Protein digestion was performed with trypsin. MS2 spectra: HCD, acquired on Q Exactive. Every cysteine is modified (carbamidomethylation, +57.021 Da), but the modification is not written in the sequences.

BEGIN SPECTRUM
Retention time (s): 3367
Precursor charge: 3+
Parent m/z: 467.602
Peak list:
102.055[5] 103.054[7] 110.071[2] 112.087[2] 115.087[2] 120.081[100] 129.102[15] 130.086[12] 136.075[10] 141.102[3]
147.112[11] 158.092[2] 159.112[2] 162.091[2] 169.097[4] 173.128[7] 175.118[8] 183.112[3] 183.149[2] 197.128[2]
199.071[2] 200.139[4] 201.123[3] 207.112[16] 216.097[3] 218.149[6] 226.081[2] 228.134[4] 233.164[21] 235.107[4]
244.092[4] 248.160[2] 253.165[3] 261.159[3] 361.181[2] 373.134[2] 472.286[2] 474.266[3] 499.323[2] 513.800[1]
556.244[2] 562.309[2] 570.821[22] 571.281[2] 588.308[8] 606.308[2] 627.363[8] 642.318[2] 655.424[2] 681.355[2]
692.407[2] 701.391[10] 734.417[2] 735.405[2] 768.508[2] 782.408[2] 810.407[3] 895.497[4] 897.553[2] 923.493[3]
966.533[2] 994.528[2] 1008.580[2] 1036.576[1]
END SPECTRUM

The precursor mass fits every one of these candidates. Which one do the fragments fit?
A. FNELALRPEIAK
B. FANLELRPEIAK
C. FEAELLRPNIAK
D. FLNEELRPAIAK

D
Compare the matched b and y ions: 4 for A, 3 for B, 3 for C and 10 for D.

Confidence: 99%
Ion assignments: 102.055 immonium E, 112.087 immonium R-17, 120.081 immonium F, 129.102 y1-18, 130.086 y1-17, 141.102 int(PA-28), 147.112 y1, 169.097 int(PA), 200.139 y2-18, 201.123 y2-17, 216.097 int(NE-28), 218.149 y2, 226.081 int(NE-18), 228.134 int(LN), 233.164 a2, 244.092 int(NE), 261.159 b2, 373.134 int(NEE), 499.323 y5, 513.800 y9^2+, 562.309 y10-17^2+, 570.821 y10^2+, 627.363 y11^2+, 655.424 y6, 768.508 y7, 897.553 y8, 1008.580 y9-18